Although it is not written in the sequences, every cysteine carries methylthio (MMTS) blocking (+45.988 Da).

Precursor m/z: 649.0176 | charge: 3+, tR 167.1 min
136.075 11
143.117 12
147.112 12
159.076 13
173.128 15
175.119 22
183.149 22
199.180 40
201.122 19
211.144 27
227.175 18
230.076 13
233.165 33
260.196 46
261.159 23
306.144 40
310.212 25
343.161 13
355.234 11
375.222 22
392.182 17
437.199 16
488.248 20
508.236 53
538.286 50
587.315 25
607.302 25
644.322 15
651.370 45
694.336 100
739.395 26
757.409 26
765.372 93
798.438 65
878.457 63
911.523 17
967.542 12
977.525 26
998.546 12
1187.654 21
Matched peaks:
y1 +K: 147.11
y2 +L: 260.20
y3 +D: 375.22
y4 +Y: 538.29
y5 +I: 651.37
y6 +F: 798.44
y7 +L: 911.52
y8 +S: 998.55
b2 +TG: 159.08
b3 +F: 306.14
b6-18: 587.32
int(LND): 343.16
int(IYD): 392.18
imm(Y): 136.08
Best match: TGFVSLLNDSLFIYDLK (99%)
Mods: none
Elemental formula: C92H141N19O27
Mass error: +3.4 ppm
Share of listed intensity explained: 33%
Protein: Protein DSE1 (DSE1, P40077)
Taxon: Saccharomyces cerevisiae
Precursor neutral mass: 1944.031 Da
Stretches of unproven order: T1-G2, V4-D9

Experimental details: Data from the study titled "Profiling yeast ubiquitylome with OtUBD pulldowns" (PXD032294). The sample comes from Saccharomyces cerevisiae. Recorded for this sample: material: whole cell lysate, affinity pulldown eluate; medium: YPD; time: mid-exponential phase. The digest was prepared with trypsin. Spectra from Q Exactive.